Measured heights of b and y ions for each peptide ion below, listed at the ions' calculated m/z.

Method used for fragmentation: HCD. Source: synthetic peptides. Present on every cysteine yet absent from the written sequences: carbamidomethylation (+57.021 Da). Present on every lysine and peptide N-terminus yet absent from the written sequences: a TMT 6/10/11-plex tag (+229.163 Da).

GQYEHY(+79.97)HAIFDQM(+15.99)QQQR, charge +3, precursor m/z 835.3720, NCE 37
175.12(210) <y1>
287.19(50) <b1>
303.18(90) <y2>
415.25(150) <b2>
422.71(789) <b5(2+)>
431.24(70) <y3>
544.23(699) <b6(2+)>
559.29(150) <y4>
578.31(160) <b3>
612.76(999) <b7(2+)>
648.27(799) <b8(2+)>
704.82(250) <b9(2+)>
707.36(739) <b4>
778.35(40) <b10(2+)>
834.39(100) <y6>
844.42(480) <b5>
899.89(30) <b12(2+)>
949.42(60) <y7>
1087.44(240) <b6>
1096.48(120) <y8>
1209.57(70) <y9>
1224.50(20) <b7>
1280.61(70) <y10>
1417.66(20) <y11>

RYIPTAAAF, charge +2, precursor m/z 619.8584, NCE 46
166.09(999) <y1>
237.12(240) <y2>
380.24(290) <b4(2+)>
386.27(450) <b1>
430.76(729) <b5(2+)>
466.28(390) <b6(2+)>
501.80(60) <b7(2+)>
549.33(250) <b2>
662.42(260) <b3>
759.47(40) <b4>
860.52(360) <b5>
931.56(190) <b6>
1002.59(30) <b7>

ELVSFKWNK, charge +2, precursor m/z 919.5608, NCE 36
359.21(569) <b1>
376.28(999) <y1>
472.30(549) <b2>
490.32(320) <y2>
571.37(509) <b3>
634.38(240) <y6(2+)>
658.40(320) <b4>
676.40(250) <y3>
731.93(200) <b8(2+)>
740.46(300) <y8(2+)>
805.47(140) <b5>
1033.66(230) <y4>
1162.72(240) <b6>
1180.72(200) <y5>
1267.76(549) <y6>
1366.82(270) <y7>
1479.91(160) <y8>

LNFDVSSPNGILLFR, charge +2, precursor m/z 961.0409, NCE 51
175.12(549) <y1>
322.19(120) <y2>
343.25(490) <b1>
435.27(60) <y3>
457.30(450) <b2>
548.36(50) <y4>
604.37(150) <b3>
661.44(10) <y5>
719.39(999) <b4>
818.46(140) <b5>
905.49(100) <b6>
929.56(30) <y8>
992.53(50) <b7>
1103.62(10) <y10>
1202.69(20) <y11>
1203.62(10) <b9>

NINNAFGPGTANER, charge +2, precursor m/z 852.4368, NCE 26
175.12(649) <y1>
304.16(80) <y2>
344.21(599) <b1>
418.20(80) <y3>
457.30(599) <b2>
489.24(120) <y4>
571.34(310) <b3>
590.29(60) <y5>
647.31(30) <y6>
685.38(390) <b4>
744.36(350) <y7>
756.42(649) <b5>
801.38(849) <y8>
903.49(999) <b6>
948.45(460) <y9>
960.51(579) <b7>
1019.49(300) <y10>
1114.58(60) <b9>
1133.53(280) <y11>
1215.63(120) <b10>
1247.58(500) <y12>
1286.67(100) <b11>
1360.66(280) <y13>
1400.71(70) <b12>
1529.75(280) <b13>

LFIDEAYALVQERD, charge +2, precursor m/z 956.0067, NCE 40
290.15(300) <y2>
343.25(999) <b1>
419.19(70) <y3>
490.32(639) <b2>
547.25(130) <y4>
603.41(180) <b3>
646.32(100) <y5>
718.43(529) <b4>
759.40(80) <y6>
830.44(140) <y7>
847.48(380) <b5>
918.51(589) <b6>
993.50(80) <y8>
1064.54(220) <y9>
1081.58(250) <b7>
1152.61(250) <b8>
1193.58(450) <y10>
1265.70(50) <b9>
1308.61(150) <y11>
1421.69(100) <y12>
1568.76(130) <y13>

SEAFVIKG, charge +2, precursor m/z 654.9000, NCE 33
317.20(310) <b1>
433.30(539) <y2>
446.24(549) <b2>
517.28(330) <b3>
546.38(609) <y3>
617.38(999) <b7(2+)>
664.35(579) <b4>
763.42(689) <b5>
792.52(340) <y5>
863.56(380) <y6>
876.50(450) <b6>
992.60(160) <y7>

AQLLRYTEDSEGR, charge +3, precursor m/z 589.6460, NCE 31
175.12(200) <y1>
232.14(679) <y2>
301.21(40) <b1>
361.18(20) <y3>
406.27(180) <b5(2+)>
429.27(90) <b2>
448.22(539) <y4>
478.70(10) <y8(2+)>
487.80(20) <b6(2+)>
538.33(30) <b7(2+)>
542.35(210) <b3>
556.75(20) <y9(2+)>
563.24(120) <y5>
602.85(120) <b8(2+)>
613.29(20) <y10(2+)>
655.43(70) <b4>
660.36(999) <b9(2+)>
692.28(110) <y6>
703.88(130) <b10(2+)>
733.87(50) <y12(2+)>
768.40(889) <b11(2+)>
793.33(130) <y7>
796.91(230) <b12(2+)>
956.40(190) <y8>